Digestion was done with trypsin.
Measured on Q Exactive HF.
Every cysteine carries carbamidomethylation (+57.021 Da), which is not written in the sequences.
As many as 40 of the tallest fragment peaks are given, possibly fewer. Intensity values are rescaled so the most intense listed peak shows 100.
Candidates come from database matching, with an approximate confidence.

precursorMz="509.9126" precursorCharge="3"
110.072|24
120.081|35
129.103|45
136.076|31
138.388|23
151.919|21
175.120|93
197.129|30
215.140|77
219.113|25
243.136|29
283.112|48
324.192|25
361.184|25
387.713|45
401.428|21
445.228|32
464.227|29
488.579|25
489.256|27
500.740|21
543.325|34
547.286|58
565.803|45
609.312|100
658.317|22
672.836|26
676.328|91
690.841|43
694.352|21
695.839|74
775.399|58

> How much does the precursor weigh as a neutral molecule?
1526.716 Da; that is (m/z − 1.00728) times 3.

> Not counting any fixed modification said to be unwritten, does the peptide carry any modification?
Yes, list oxidation on M1.

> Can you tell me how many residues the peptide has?
12 residues long.

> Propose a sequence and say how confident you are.
M[Oxidation]YSLQDNIESRR
Confidence in the match: 99%

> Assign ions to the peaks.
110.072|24 unknown
120.081|35 unknown
129.103|45 unknown
136.076|31 immonium Y
138.388|23 unknown
151.919|21 unknown
175.120|93 y1
197.129|30 unknown
215.140|77 unknown
219.113|25 unknown
243.136|29 unknown
283.112|48 a2
324.192|25 unknown
361.184|25 unknown
387.713|45 y6 2+
401.428|21 unknown
445.228|32 y7 2+
464.227|29 unknown
488.579|25 p-CH4SO 3+
489.256|27 unknown
500.740|21 y8-NH3 2+
543.325|34 unknown
547.286|58 y4
565.803|45 y9 2+
609.312|100 y10 2+
658.317|22 unknown
672.836|26 unknown
676.328|91 unknown
690.841|43 y11 2+
694.352|21 unknown
695.839|74 unknown
775.399|58 unknown

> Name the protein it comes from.
Nephrocystin 3-like N-terminal domain-containing protein (ASPBRDRAFT_162737, A0A1L9U5M6), residues 1478 to 1489.